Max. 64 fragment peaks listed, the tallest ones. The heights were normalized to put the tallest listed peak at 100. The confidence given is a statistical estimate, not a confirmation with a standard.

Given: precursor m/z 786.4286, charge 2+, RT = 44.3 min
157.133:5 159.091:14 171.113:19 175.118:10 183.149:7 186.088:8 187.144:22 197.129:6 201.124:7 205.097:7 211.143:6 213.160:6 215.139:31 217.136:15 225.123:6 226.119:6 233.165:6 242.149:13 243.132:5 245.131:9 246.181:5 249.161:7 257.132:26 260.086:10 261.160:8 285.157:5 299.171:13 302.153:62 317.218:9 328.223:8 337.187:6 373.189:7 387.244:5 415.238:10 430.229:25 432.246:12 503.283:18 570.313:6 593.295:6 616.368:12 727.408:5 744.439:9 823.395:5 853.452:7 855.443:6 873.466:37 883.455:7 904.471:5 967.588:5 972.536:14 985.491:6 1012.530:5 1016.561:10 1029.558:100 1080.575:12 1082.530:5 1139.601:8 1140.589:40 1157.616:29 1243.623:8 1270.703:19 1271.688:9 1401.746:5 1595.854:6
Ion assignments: {"171.11": "b2", "186.09": "internal-QG", "217.14": "internal-LM-CO", "242.15": "internal-LQ", "245.13": "internal-LM", "246.18": "y2", "285.16": "internal-QGV", "299.17": "internal-LQG", "302.15": "b3", "317.22": "y3", "373.19": "internal-MLQ", "387.24": "a4", "415.24": "b4", "432.25": "y4", "503.28": "y5", "570.31": "y11-H2O++", "616.37": "y6", "727.41": "y7-NH3", "873.47": "y8", "972.54": "y9", "1012.53": "y10-NH3", "1029.56": "y10", "1139.60": "y11-H2O", "1157.62": "y11", "1270.70": "y12", "1401.75": "y13"}
Peptide: GLMLQGVEQLADAVK (high)
Chemical formula: C68H118N18O22S
Calculated monoisotopic mass: 1570.8389 Da
Explained intensity: 54%
Bond coverage: 11 of 14
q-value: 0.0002
Precursor neutral mass: 1570.843 Da

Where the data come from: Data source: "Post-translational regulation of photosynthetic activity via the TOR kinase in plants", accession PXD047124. The sample originates from Nicotiana benthamiana. Recorded for this sample: material: leaf; treatment: biotin labelling; time: 30 min; extract: streptavidin enrichment of biotinylated proteins. The proteins underwent trypsin digestion. Instrument and fragmentation method: Q Exactive, HCD.